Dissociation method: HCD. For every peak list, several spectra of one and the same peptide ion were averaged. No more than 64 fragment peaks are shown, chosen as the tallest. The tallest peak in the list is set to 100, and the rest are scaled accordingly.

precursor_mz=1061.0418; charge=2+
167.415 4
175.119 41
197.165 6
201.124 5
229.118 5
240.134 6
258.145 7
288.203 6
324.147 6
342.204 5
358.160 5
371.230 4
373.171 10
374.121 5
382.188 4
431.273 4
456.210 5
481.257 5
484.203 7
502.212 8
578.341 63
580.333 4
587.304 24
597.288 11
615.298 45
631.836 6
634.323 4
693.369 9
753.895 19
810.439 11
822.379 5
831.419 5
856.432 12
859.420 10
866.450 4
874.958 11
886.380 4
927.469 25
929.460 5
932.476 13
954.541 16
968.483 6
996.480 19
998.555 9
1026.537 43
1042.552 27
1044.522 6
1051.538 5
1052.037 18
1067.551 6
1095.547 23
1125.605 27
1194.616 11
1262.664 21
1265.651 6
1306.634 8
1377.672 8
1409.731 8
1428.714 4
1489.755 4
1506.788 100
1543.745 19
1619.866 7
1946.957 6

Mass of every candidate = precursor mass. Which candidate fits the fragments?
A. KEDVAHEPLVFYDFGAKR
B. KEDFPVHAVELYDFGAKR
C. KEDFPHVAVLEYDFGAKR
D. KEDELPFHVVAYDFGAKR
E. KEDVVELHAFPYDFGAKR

Answer: D (KEDELPFHVVAYDFGAKR). The b and y ions that match come to 13 for A, 13 for B, 13 for C, 29 for D and 13 for E.

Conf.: 99%
Peak labels: 175.12 [y1], 240.13 [b2-H2O], 258.15 [b2], 358.16 [int DEL], 373.17 [b3], 374.12 [int EDE], 382.19 [int PFH], 431.27 [y4], 481.26 [int PFHV], 484.20 [b4-H2O], 502.21 [b4], 578.34 [y5], 587.30 [a5], 597.29 [b5-H2O], 615.30 [b5], 631.84 [y11^2+], 693.37 [y6], 753.90 [y13^2+], 810.44 [y14^2+], 831.42 [a7], 856.43 [y7], 859.42 [b7], 866.45 [y15-NH3^2+], 874.96 [y15^2+], 927.47 [y8], 932.48 [y16^2+], 968.48 [a8], 996.48 [b8], 1026.54 [y9], 1052.04 [p-H2O^2+], 1067.55 [a9], 1095.55 [b9], 1125.61 [y10], 1194.62 [b10], 1262.66 [y11], 1265.65 [b11], 1409.73 [y12], 1428.71 [b12], 1489.76 [y13-NH3], 1506.79 [y13], 1543.75 [b13], 1619.87 [y14], 1946.96 [b17]